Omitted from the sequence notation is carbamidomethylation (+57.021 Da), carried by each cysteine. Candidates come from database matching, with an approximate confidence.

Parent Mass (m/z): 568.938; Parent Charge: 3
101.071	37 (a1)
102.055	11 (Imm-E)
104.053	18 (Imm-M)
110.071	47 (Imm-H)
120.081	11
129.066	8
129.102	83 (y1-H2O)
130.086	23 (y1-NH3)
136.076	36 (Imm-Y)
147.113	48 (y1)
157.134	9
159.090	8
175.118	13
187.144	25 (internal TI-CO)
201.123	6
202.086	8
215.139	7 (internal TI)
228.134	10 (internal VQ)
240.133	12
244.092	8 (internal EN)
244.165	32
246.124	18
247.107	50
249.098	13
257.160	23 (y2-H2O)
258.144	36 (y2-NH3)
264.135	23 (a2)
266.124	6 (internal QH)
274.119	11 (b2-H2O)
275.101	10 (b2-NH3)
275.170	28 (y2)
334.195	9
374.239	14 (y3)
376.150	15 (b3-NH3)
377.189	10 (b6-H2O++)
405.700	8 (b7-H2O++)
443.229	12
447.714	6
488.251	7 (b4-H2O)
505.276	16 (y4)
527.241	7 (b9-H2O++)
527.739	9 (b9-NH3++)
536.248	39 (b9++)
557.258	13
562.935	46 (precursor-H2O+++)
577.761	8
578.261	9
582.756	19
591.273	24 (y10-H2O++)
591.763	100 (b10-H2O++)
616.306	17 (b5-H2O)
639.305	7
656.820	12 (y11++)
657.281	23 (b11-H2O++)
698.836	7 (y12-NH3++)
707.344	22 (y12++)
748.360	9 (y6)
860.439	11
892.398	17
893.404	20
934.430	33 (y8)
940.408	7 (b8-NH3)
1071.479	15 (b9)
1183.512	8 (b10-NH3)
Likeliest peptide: QYTIQHGENEMVQK
Match confidence: 0.99
Modified residues: none
Calculated monoisotopic mass: 1703.7937 Da
Bond coverage: 9 of 13
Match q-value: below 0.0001
Observed mass: 1703.792 Da
Order taken from the database: Q1-Y2, I4-H6, G7-E8

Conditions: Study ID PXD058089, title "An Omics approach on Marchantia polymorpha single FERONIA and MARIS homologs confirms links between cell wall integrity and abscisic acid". This one is from Marchantia polymorpha. Experimental condition: run type: fraction series; material: thallus with rhizoids; pooled conditions: Tak-1, Tak-2, Mpfer-1, Mpmri-1; extract: strong cation exchange fractionation; fraction: SCX fraction 8. Proteins were subjected to digestion with trypsin. Fragmentation: HCD; instrument: Q Exactive Plus.